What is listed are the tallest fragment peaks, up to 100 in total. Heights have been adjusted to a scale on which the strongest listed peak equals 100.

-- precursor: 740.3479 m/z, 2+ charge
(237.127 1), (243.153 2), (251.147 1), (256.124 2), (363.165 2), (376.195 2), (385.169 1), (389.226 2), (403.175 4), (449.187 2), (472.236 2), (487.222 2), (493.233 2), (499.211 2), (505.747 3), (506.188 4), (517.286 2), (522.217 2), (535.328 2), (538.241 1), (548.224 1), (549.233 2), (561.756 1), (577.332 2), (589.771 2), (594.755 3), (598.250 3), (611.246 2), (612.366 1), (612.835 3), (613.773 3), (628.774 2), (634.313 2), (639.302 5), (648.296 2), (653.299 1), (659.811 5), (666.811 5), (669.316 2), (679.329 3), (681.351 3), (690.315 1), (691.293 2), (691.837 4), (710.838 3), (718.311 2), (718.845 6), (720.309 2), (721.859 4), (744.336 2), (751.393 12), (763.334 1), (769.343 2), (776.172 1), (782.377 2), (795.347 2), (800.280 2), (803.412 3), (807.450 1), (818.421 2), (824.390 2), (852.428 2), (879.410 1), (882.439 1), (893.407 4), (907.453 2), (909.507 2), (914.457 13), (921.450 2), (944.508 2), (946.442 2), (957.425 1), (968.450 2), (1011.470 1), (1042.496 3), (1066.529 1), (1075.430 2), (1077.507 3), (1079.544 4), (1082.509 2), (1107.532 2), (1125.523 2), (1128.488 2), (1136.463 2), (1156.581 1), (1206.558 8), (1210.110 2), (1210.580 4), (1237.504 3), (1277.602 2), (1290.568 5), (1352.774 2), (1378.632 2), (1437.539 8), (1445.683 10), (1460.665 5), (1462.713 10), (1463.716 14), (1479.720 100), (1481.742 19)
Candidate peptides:
1. TTAEYYAYQLEK, 90%
Formula: C68H98N14O23
Theoretical neutral mass: 1478.6929 Da
Share of listed intensity explained: 14%
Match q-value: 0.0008
Protein match: Vacuolar proton pump subunit B (PDIGIT_LOCUS1284, A0A9W4U5X3)
Protein positions: 252-263
Species: Periconia digitata
Precursor neutral mass: 1478.681 Da
Cleavage: one end was not made by the enzyme
Residues whose order the peaks leave open: A7-Y8, Q9-K12
Matched peaks: b3-H2O at 256.124; y6^2 at 376.195; b4-H2O at 385.169; b4 at 403.175; y4 at 517.286; b5-H2O at 548.224; y10^2 at 639.302; y6 at 751.393; y7 at 914.457; y8 at 1077.507; y9 at 1206.558; y10 at 1277.602; y11 at 1378.632

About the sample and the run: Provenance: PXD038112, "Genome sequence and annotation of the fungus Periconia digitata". The sample was sourced from Periconia digitata. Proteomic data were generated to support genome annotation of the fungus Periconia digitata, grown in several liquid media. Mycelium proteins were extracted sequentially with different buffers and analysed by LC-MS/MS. Sample conditions: strain: Y3 (CNCM I-4278); material: mycelium. Proteolytic enzyme: trypsin. Instrument for these spectra: timsTOF Pro.